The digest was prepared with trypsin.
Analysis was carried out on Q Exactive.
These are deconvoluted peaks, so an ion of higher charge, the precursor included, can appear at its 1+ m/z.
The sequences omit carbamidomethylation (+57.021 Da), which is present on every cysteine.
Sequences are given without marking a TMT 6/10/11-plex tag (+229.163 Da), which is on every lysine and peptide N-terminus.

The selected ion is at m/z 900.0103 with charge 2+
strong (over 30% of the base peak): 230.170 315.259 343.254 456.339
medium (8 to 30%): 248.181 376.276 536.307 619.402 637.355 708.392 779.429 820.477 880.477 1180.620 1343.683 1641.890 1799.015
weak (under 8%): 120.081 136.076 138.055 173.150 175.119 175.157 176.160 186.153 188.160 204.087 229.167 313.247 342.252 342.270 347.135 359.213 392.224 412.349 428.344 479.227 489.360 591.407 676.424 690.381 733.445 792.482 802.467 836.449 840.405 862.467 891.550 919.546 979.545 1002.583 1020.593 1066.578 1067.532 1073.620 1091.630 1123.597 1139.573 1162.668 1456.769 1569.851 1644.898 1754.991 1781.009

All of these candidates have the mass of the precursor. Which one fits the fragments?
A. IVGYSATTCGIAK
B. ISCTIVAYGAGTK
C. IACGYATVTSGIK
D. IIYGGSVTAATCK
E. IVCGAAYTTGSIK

D; IIYGGSVTAATCK.

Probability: 0.99
Marked peaks: {"y1": 376.276, "y2": 536.307, "y3": 637.355, "y4": 708.392, "y5": 779.429, "y6": 880.477, "y7": 979.545, "y8": 1066.578, "y9": 1123.597, "y10": 1180.620, "y11": 1343.683, "y12": 1456.769, "b1": 343.254, "b2": 456.339, "b3": 619.402, "b4": 676.424, "b5": 733.445, "b6": 820.477, "b7": 919.546, "b8": 1020.593, "b9": 1091.630, "b10": 1162.668, "y4-H2O": 690.381, "y6-H2O": 862.467, "b6-H2O": 802.467, "b8-H2O": 1002.583, "b9-H2O": 1073.620, "a1": 315.259, "a2": 428.344, "a3": 591.407, "a6": 792.482, "a7": 891.550, "precursor": 1799.015, "imm. Y": 136.076, "intact tag": 230.170}